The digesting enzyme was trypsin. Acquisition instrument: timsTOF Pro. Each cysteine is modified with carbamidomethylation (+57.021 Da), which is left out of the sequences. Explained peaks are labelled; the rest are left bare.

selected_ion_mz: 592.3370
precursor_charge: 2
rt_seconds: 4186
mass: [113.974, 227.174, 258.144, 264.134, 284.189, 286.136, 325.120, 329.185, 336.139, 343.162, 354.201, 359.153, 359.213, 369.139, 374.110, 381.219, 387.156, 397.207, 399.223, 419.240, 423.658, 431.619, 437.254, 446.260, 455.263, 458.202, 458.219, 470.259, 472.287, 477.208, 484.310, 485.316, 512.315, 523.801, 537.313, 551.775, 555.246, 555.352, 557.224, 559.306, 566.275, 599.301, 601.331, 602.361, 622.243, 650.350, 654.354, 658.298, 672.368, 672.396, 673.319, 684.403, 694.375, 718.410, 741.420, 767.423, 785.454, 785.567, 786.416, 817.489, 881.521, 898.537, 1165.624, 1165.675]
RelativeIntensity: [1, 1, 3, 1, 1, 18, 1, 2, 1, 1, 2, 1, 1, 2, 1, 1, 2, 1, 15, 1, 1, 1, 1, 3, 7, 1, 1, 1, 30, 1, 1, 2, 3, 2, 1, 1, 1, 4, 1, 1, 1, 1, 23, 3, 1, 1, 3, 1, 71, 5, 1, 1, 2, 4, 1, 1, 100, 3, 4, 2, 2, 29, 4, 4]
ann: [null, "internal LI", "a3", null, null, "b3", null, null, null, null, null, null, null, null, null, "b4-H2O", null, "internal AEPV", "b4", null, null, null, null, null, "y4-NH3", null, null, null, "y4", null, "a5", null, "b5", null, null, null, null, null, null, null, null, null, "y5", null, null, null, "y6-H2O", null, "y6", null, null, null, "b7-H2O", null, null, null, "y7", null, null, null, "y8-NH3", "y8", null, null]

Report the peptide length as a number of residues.
11 residues.

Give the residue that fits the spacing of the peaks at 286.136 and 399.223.
Between the peaks lies a gap of 113.087, matching leucine or isoleucine (L/I), for which the residue mass is 113.084.

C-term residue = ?
R, arginine.

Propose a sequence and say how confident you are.
* DGLILAEPVTR (near certain, 99%)

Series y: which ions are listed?
y4, y5, y6, y7 and y8.

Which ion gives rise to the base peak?
Ion: y7. m/z: 785.454. Corresponds to the last 7 residues (LAEPVTR), charge 1+.

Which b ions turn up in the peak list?
b3, b4 and b5.